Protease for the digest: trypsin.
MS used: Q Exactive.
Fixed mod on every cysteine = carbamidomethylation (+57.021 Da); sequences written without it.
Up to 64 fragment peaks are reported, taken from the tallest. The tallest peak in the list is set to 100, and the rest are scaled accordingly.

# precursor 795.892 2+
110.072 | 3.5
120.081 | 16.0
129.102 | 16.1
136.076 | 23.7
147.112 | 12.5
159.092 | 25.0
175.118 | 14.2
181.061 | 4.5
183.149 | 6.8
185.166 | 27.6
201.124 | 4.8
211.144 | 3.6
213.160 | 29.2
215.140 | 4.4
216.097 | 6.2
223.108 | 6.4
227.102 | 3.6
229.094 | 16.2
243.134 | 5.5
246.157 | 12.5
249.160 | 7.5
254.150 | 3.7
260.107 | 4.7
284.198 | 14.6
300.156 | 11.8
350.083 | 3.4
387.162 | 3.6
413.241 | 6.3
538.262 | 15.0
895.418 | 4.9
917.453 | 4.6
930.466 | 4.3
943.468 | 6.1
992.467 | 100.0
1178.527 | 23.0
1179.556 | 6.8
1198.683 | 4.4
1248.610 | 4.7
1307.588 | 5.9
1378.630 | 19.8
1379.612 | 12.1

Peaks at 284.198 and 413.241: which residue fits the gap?
Observed difference: 129.043. Matching residue: glutamate (E). Residue mass: 129.043.

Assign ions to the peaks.
175.118 y1 +R
246.157 y2 +A
538.262 y4 +YE
895.418 y7 +ELD
992.467 y8 +P
1307.588 y10 +EW
1378.630 y11 +A
213.160 b2 +IV
284.198 b3 +A
413.241 b4 +E
185.166 a2
215.140 EL-CO internal
227.102 PE internal
243.134 EL internal
300.156 VAE internal
136.076 imm(Y)
159.092 imm(W)

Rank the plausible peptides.
IVAEWPELDYEAR [99%]

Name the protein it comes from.
UDP-glucose:glycoprotein glucosyltransferase (A0A3Q7EQ66), residues 1582 to 1594.

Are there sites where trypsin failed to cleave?
Missed sites: 0.

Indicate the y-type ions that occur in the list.
y1, y2, y4, y7, y8, y10 and y11.